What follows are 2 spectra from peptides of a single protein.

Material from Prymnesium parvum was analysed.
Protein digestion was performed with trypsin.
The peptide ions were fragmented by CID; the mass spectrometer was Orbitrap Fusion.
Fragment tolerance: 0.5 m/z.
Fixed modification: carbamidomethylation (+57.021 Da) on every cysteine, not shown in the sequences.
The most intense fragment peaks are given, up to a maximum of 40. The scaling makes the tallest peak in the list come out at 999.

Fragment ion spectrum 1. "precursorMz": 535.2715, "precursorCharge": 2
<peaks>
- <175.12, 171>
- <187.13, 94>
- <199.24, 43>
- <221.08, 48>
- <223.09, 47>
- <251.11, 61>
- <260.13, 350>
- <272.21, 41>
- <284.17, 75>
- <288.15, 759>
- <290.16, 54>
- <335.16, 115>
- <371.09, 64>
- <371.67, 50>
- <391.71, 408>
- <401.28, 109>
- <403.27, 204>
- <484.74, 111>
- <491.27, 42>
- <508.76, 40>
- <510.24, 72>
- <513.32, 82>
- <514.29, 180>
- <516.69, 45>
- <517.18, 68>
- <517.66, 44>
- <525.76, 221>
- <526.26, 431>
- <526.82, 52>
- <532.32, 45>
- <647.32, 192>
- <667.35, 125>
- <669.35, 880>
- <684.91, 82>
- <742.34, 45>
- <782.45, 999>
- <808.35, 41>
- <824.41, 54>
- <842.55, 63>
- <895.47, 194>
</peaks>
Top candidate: TWLHEIDR [99%]
Explained peaks: 175.12: y1 | 260.13: a2 | 272.21: y2-H2O | 288.15: b2 | 290.16: y2 | 335.16: y5^2+ | 391.71: y6^2+ | 401.28: b3 | 403.27: y3 | 484.74: y7^2+ | 510.24: a4 | 514.29: y4-H2O | 526.26: p-H2O^2+ | 532.32: y4 | 667.35: b5 | 669.35: y5 | 782.45: y6 | 895.47: b7

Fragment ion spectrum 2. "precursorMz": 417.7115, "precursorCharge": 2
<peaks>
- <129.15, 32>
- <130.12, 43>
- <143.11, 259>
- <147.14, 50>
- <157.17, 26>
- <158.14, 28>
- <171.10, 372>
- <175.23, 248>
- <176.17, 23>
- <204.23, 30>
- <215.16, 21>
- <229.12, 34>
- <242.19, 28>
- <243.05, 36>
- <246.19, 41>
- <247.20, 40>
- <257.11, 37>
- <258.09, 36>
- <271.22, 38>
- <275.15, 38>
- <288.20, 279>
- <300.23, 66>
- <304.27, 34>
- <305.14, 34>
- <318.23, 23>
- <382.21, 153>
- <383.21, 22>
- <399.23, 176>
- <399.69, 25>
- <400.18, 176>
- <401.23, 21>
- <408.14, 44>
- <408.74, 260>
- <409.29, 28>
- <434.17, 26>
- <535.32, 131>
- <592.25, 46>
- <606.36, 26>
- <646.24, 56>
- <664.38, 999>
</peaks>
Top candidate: AVETESAK [99%]
Explained peaks: 129.15: y1-H2O | 130.12: y1-NH3 | 143.11: a2 | 147.14: y1 | 171.10: b2 | 288.20: y3-NH3 | 300.23: b3 | 305.14: y3 | 382.21: y7^2+ | 408.74: p-H2O^2+ | 434.17: y4 | 535.32: y5 | 664.38: y6

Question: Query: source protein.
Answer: Uncharacterized protein (AB1Y20_011051, A0AB34IKP1).

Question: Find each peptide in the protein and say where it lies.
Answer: TWLHEIDR (137-144), AVETESAK (166-173).

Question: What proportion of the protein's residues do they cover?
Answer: 16 of the 238 residues, or 7%.